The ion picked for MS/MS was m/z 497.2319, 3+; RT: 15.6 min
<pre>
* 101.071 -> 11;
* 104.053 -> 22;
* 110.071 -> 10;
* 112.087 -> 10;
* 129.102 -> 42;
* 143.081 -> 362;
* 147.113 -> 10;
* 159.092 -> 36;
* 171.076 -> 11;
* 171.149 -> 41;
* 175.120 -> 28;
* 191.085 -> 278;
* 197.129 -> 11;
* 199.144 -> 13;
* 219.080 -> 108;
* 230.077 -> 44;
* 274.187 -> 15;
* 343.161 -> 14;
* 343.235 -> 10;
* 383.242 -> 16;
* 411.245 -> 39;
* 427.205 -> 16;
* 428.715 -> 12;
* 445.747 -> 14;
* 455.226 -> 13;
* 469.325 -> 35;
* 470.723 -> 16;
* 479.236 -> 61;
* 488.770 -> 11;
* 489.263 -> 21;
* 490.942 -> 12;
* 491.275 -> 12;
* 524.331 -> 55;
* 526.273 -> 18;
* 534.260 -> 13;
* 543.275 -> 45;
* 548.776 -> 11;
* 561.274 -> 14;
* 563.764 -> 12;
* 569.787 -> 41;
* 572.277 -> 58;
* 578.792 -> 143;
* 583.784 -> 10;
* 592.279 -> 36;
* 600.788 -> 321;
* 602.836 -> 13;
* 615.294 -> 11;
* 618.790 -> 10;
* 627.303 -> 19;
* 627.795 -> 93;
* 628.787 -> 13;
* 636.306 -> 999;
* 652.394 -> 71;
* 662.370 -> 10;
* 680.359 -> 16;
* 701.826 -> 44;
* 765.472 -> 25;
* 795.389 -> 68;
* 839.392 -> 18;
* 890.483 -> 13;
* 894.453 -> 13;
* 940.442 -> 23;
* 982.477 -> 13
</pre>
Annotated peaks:
* 427.205 = y_3 +HRD
* 526.273 = y_4 +V
* 428.715 = y_6(2+) +C[+71.0371]R
* 479.236 = y_7(2+) +T
* 572.277 = y_8(2+) +W
* 600.788 = y_9(2+) +G
* 636.306 = y_10(2+) +A
* 701.826 = y_11(2+) +M
* 219.080 = b_2 +SM
* 839.392 = y_6-NH3
* 940.442 = y_7-NH3
* 470.723 = y_7-NH3(2+)
* 563.764 = y_8-NH3(2+)
* 592.279 = y_9-NH3(2+)
* 627.303 = y_10-H2O(2+)
* 627.795 = y_10-NH3(2+)
* 191.085 = a_2
* 104.053 = immonium M
* 110.071 = immonium H
* 112.087 = immonium R-NH3
* 159.092 = immonium W
Candidate: SMAGWTC[+71.0371]RVHRD
Posterior probability: 75%
Close rivals: another sequence or form (confidence 25%)

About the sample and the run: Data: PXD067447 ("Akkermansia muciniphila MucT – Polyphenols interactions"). Material from Akkermansia muciniphila ATCC BAA-835 was analysed. Recorded for this sample: strain: MucT (ATCC BAA-835); material: cells; medium: basal medium; treatment: vehicle control; time: 21 h. The protease here was trypsin. The measurements used Orbitrap Exploris 480 as the mass spectrometer and HCD for fragmentation.